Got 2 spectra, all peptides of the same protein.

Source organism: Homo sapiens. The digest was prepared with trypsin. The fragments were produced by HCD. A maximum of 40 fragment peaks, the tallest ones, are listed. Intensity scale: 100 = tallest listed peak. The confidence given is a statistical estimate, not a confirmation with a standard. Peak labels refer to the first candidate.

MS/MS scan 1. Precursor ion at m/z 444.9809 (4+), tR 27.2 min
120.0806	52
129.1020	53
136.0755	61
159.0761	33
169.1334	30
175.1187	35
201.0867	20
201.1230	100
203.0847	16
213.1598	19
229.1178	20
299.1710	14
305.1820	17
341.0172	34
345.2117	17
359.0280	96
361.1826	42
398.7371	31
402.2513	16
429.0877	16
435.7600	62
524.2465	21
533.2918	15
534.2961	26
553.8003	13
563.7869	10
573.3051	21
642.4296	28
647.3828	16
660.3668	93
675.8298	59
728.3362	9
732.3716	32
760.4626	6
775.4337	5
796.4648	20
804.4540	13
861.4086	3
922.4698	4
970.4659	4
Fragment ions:
120.0806	immonium F
136.0755	immonium Y
175.1187	y(1)
361.1826	y(3)
524.2465	y(4)
553.8003	b(10)²⁺
563.7869	y(9)²⁺
675.8298	y(11)²⁺
728.3362	y(6)
732.3716	y(12)²⁺
970.4659	y(8)
Candidate: LAEISHRLEGFYGER
How sure: almost certain
Not ruled out: none

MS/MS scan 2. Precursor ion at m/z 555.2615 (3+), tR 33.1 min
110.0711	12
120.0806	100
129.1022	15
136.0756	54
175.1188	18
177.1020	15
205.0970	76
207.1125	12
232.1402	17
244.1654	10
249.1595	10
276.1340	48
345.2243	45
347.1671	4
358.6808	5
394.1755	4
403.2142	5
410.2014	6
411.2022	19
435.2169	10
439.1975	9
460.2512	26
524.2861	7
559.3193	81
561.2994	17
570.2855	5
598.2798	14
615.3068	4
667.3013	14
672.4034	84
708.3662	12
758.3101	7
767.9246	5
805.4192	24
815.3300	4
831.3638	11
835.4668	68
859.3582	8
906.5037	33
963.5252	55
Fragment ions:
120.0806	immonium F
136.0756	immonium Y
175.1188	y(1)
232.1402	y(2)
347.1671	y(3)
403.2142	y(7)²⁺
435.2169	b(3)
460.2512	y(4)
561.2994	y(5)
570.2855	a(4)
598.2798	b(4)
708.3662	y(6)
758.3101	b(5)
805.4192	y(7)
831.3638	a(6)
859.3582	b(6)
Candidate: RFMYC[+57.0215]TPFTLDGR
How sure: almost certain
Not ruled out: none

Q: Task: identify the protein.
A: Dedicator of cytokinesis protein 7 (DOCK7, Q96N67).